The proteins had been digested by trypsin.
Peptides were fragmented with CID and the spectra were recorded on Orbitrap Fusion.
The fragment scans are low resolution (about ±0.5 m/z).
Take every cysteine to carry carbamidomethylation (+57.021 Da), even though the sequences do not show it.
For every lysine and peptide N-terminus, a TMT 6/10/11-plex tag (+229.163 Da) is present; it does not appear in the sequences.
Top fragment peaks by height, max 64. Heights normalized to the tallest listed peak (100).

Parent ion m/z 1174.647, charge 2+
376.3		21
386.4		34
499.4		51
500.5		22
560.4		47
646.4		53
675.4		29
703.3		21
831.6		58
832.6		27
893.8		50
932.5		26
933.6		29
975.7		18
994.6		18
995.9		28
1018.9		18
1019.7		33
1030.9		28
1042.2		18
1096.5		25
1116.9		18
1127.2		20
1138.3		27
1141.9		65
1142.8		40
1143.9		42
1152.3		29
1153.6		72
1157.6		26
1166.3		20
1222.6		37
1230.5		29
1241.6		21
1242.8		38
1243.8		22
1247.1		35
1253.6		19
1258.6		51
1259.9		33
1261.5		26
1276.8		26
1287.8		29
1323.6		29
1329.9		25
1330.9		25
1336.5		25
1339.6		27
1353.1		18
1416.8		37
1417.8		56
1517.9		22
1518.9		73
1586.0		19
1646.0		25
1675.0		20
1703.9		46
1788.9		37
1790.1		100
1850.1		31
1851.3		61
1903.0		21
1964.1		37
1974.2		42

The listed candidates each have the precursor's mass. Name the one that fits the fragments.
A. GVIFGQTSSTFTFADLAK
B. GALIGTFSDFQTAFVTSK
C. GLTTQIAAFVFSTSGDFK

Selected: A, GVIFGQTSSTFTFADLAK.

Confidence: firm
Fragment assignments:
376.3  y1
386.4  b2
499.4  b3
500.5  b3 M+1
560.4  y3
646.4  b4
675.4  y4
703.3  b5
831.6  b6
832.6  b6 M+1
893.8  y6
932.5  b7
994.6  y7
1019.7  b8
1141.9  y8
1142.8  y8 M+1
1242.8  y9
1243.8  y9 M+1
1329.9  y10
1330.9  y10 M+1
1416.8  y11
1517.9  y12
1646.0  y13
1788.9  b15
1850.1  y15